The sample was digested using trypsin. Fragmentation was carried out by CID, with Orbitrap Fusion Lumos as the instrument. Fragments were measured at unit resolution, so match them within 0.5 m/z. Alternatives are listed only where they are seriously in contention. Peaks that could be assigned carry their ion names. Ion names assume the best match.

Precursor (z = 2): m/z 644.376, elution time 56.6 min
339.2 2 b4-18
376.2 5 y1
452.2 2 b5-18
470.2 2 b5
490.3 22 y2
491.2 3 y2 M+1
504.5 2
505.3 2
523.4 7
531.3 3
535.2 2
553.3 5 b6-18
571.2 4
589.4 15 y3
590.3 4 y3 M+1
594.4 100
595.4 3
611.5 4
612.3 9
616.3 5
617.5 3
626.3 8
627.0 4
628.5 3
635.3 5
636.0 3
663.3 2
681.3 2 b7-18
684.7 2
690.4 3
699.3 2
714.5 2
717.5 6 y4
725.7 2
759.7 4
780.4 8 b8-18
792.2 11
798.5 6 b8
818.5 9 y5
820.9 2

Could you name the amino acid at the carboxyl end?
Lysine, K.

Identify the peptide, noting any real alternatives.
EIGGLTQVNK(+229.16) - very high, 99%

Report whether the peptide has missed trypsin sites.
No.

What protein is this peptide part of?
AT-rich interactive domain-containing protein 1A (ARID1A, O14497), residues 1060 to 1069.